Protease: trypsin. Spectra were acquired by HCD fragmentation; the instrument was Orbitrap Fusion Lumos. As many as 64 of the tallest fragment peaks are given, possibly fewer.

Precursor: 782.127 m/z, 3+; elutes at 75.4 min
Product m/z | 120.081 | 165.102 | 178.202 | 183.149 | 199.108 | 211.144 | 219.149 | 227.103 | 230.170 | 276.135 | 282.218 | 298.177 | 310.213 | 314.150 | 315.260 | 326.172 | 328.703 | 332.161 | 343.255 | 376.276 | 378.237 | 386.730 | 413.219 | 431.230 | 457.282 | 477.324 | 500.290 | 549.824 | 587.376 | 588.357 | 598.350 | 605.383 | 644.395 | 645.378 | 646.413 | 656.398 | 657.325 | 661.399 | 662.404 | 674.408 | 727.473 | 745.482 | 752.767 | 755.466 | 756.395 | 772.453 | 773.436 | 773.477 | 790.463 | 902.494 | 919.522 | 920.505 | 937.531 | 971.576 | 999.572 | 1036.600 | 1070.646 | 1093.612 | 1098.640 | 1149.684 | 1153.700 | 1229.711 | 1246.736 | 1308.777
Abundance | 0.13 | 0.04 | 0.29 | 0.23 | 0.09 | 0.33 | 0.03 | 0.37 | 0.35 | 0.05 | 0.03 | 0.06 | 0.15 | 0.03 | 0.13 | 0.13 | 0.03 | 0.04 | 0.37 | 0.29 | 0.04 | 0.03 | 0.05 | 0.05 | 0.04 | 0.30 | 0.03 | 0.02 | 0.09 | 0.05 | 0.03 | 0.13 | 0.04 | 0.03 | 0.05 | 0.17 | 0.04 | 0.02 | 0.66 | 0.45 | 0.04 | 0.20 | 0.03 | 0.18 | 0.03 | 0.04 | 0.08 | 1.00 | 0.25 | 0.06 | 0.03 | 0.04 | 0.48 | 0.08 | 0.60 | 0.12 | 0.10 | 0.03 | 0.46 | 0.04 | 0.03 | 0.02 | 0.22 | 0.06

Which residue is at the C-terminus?
Lysine, written K.

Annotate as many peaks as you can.
120.081 imm F
183.149 internal PL-CO
199.108 internal PE-CO
211.144 internal PL
227.103 internal PE
230.170 cleaved tag
276.135 internal FQ
310.213 internal VPL
314.150 internal PFS-H2O
315.260 a1
326.172 internal VPE
332.161 internal PFS
343.255 b1
376.276 y1
386.730 y5-H2O++
431.230 internal PFSV
457.282 internal PLVF
477.324 y2
587.376 b3
588.357 y3-NH3
605.383 y3
644.395 y4-H2O
645.378 y4-NH3
646.413 a4
656.398 b4-H2O
657.325 internal PFSVPE
662.404 y4
674.408 b4
745.482 a5
755.466 b5-H2O
772.453 y5-H2O
773.436 y5-NH3
773.477 b5
790.463 y5
919.522 y6-H2O
920.505 y6-NH3
937.531 y6
971.576 a7
999.572 b7
1036.600 y7
1070.646 a8
1098.640 b8
1149.684 y8
1229.711 y9-NH3
1246.736 y9
1308.777 b10

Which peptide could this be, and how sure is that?
1. (+229.16)-IPFSVPEVPLVFQGQTK(+229.16), 0.99

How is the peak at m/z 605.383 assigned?
m/z 605.383 is due to y3, that is, the last 3 residues (QTK), charge 1+.

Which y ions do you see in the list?
y1, y2, y3, y4, y5, y6, y7, y8 and y9.

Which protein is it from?
Interferon-induced 35 kDa protein homolog (Ifi35, Q9D8C4), residues 41 to 57.

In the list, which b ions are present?
b1, b3, b4, b5, b7, b8 and b10.